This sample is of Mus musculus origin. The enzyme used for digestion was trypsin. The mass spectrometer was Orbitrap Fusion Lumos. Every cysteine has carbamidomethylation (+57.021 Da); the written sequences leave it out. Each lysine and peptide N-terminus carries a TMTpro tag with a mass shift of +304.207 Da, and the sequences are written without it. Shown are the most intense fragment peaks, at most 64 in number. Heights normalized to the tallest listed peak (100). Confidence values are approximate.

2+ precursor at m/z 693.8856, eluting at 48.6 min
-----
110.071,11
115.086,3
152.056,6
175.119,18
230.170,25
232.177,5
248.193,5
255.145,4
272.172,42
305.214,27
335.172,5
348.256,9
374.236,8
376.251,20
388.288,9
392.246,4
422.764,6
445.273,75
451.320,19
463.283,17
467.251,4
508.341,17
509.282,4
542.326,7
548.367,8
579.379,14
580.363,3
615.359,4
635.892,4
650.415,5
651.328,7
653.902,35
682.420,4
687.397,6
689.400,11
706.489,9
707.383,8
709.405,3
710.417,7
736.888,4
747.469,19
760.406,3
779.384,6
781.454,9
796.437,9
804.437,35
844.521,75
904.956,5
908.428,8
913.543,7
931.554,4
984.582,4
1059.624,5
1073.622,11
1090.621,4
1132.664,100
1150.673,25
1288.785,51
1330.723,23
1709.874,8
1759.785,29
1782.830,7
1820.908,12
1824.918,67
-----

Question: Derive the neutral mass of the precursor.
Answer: (m/z − 1.00728) × 2 = 1385.757 Da.

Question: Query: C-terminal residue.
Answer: Lysine, K.

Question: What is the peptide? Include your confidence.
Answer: AS[Phospho]PPAAGK
Reliability: 0.99

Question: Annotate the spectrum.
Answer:
m/z 451.320: y1
m/z 508.341: y2
m/z 579.379: y3
m/z 650.415: y4
m/z 747.469: y5
m/z 374.236: y5²⁺
m/z 844.521: y6
m/z 422.764: y6²⁺
m/z 376.251: b1
m/z 913.543: y7-H3PO4
m/z 445.273: b2-H3PO4
m/z 542.326: b3-H3PO4
m/z 710.417: b5-H3PO4
m/z 781.454: b6-H3PO4
m/z 348.256: a1
m/z 305.214: cleaved tag